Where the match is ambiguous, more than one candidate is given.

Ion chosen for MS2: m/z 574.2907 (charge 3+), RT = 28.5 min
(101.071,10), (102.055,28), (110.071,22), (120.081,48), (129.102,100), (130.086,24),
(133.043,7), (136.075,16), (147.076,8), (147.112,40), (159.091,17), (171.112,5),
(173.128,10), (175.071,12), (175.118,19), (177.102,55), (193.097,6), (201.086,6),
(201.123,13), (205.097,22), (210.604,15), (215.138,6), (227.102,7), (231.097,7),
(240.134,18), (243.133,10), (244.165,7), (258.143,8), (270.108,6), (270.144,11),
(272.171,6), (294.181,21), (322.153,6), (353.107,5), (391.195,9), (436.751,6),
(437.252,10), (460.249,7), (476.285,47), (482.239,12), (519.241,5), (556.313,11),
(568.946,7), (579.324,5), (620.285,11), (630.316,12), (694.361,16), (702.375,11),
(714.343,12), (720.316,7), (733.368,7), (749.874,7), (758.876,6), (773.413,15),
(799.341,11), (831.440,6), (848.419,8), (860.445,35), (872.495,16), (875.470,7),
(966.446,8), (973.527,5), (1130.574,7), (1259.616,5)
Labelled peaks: 147.112 -> y_1 | 294.181 -> y_2 | 872.495 -> y_7 | 436.751 -> y_7^2+ | 1130.574 -> y_9 | 1259.616 -> y_10 | 630.316 -> y_10^2+ | 694.361 -> y_11^2+ | 758.876 -> y_12^2+ | 205.097 -> b_2 | 720.316 -> b_6 | 714.343 -> b_12^2+ | 129.102 -> y_1-H2O | 130.086 -> y_1-NH3 | 749.874 -> y_12-H2O^2+ | 177.102 -> a_2 | 579.324 -> internal PVRPE | 102.055 -> immonium E | 120.081 -> immonium F
Peptide call: GFEKEEEPVRPEFK
Estimated confidence: near certain
Theoretical neutral mass: 1719.8468 Da
Explained intensity: 47%
Bond coverage: 8 of 13
Protein match: Anoctamin (LOC116301913, A0A6P8IKI0)
Measured neutral mass: 1719.850 Da
Residues the ladder does not order: G1-F2, P8-E12

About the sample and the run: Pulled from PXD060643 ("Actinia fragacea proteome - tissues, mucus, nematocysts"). The sample comes from Actinia fragacea. Protease used: trypsin. Which instrument? Q Exactive HF.